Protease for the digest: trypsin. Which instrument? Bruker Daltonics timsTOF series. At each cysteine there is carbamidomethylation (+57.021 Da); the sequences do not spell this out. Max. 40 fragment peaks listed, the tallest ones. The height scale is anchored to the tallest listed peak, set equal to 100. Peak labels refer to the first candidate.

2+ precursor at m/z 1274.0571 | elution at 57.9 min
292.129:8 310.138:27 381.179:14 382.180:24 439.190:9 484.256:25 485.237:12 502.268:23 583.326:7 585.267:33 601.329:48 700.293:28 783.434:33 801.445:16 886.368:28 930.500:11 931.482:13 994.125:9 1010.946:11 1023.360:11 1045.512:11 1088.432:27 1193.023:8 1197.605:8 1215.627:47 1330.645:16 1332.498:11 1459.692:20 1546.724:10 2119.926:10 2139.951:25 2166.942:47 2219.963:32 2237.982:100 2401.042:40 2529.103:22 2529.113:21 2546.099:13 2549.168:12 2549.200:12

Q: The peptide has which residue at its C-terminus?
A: Glutamine (Q)

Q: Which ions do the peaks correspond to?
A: 310.138 (y2), 381.179 (y3), 585.267 (y5), 700.293 (y6), 886.368 (y7), 1088.432 (y9), 1332.498 (y11), 292.129 (b2), 502.268 (b4), 601.329 (b5), 801.445 (b7), 930.500 (b8), 1045.512 (b9), 1215.627 (b11), 1330.645 (b12), 1459.692 (b13), 1546.724 (b14), 2166.942 (b19), 2237.982 (b20), 2401.042 (b21), 484.256 (b4-H2O), 485.237 (b4-NH3), 583.326 (b5-H2O), 783.434 (b7-H2O), 1197.605 (b11-H2O), 2219.963 (b20-H2O)

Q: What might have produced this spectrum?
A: QYPIVSIEDGLDESDWDGFAYQ [0.99]

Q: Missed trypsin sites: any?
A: None.

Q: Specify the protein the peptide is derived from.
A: Enolase (eno, P0A6Q1, Escherichia coli), residues 283 to 304.

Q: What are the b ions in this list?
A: b2, b4, b5, b7, b8, b9, b11, b12, b13, b14, b19, b20 and b21.

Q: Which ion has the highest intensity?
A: For m/z 2237.982, the assignment is b20: the first 20 residues (QYPIVSIEDGLDESDWDGFA), charge 1+.